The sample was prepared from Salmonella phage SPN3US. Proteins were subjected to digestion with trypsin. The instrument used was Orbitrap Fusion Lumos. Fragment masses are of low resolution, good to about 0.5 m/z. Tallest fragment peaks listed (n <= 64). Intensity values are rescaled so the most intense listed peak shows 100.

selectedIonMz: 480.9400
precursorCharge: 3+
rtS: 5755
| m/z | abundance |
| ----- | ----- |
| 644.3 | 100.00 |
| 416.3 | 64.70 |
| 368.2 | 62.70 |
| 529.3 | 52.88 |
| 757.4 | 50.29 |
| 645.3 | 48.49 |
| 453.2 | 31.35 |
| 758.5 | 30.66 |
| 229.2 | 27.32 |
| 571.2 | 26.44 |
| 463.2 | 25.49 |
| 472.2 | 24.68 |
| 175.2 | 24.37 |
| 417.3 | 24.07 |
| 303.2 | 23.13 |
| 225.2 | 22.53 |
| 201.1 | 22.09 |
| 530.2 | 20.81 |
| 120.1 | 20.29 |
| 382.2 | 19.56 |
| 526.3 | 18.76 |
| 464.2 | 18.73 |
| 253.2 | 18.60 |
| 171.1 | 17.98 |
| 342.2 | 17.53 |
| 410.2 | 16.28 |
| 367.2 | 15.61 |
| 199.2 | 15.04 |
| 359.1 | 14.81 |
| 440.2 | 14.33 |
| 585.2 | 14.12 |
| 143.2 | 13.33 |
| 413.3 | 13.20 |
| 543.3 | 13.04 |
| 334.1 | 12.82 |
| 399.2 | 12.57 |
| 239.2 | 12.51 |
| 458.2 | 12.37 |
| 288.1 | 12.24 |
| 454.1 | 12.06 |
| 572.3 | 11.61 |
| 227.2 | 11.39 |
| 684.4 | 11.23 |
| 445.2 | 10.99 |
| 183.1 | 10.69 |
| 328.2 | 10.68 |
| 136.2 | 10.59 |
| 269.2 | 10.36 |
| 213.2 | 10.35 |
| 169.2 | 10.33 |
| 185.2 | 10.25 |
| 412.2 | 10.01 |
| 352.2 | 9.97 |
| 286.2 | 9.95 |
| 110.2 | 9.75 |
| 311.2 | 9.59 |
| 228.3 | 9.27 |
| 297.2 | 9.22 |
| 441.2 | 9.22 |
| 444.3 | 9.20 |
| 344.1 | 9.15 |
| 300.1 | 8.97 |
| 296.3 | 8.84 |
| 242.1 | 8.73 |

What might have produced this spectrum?
1. VAGDDLLLDIIQR [0.99]

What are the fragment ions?
171.1 → b(2)+
175.2 → y(1)+
286.2 → b(6)++ or y(2)-NH3+
303.2 → y(2)+
399.2 → b(8)++ or y(3)-NH3+
416.3 → y(3)+
417.3 → y(3)+ iso1
440.2 → b(5)-H2O+
458.2 → b(5)+
529.3 → y(4)+
530.2 → y(4)+ iso1
571.2 → b(6)+
572.3 → b(6)+ iso1
644.3 → y(5)+
645.3 → y(5)+ iso1
684.4 → b(7)+
757.4 → y(6)+
758.5 → y(6)+ iso1

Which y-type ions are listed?
y1, y2, y3, y4, y5 and y6.

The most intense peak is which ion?
The m/z 644.3 peak is y(5)+, meaning the last 5 residues (DIIQR), charge 1+.

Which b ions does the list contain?
b2, b5, b6 and b7.

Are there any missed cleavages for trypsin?
Count: 0.